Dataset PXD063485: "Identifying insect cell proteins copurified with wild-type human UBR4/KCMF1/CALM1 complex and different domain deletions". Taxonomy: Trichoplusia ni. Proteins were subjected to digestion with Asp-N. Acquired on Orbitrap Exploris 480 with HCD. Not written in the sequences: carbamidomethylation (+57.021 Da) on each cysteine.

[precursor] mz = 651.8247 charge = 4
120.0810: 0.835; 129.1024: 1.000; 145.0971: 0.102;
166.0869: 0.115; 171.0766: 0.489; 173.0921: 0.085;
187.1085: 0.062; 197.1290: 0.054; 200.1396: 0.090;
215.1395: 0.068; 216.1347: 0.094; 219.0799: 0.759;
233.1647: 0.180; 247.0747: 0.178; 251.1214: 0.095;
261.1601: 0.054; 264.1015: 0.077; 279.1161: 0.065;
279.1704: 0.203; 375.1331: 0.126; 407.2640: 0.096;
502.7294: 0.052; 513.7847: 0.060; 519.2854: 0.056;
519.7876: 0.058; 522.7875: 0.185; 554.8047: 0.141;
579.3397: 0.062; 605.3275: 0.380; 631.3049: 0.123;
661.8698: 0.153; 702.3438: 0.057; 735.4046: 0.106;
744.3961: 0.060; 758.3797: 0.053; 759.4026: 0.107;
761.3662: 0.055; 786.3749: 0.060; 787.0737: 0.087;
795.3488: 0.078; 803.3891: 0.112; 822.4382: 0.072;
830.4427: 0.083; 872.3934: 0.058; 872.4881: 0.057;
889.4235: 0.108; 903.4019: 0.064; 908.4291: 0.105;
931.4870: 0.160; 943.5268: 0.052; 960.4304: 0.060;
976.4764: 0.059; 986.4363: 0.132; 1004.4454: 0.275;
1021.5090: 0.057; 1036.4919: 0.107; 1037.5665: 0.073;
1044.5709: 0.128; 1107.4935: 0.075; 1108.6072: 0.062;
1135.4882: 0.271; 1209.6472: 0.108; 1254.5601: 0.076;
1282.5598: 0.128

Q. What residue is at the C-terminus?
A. F (phenylalanine).

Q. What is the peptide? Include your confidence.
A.
#1 DMQLSRDGTMFITASKDQTAKLF: 99%

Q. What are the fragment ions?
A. immonium F 120.0810; internal TA-CO 145.0971; y1 166.0869; internal TA 173.0921; internal IT-H2O 197.1290; internal AK 200.1396; internal IT 215.1395; internal SK 216.1347; a2 219.0799; b2 247.0747; internal MF-CO 251.1214; y2-H2O 261.1601; internal MF 279.1161; y2 279.1704; b3 375.1331; y3 407.2640; b9++ 502.7294; y9++ 519.2854; y9++ 13C 519.7876; y10++ 554.8047; y11++ 605.3275; y12++ 661.8698; y13++ 735.4046; y7 822.4382; b8 903.4019; b9-H2O 986.4363; b9 1004.4454; y9 1037.5665; a10 1107.4935; y10 1108.6072; b10 1135.4882; y11 1209.6472; a11 1254.5601; b11 1282.5598

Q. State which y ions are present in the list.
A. y1, y2, y3, y7, y9, y10, y11, y12 and y13.

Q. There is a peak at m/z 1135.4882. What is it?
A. The peak at m/z 1135.4882 belongs to b10, i.e. the first 10 residues (DMQLSRDGTM), charge 1+.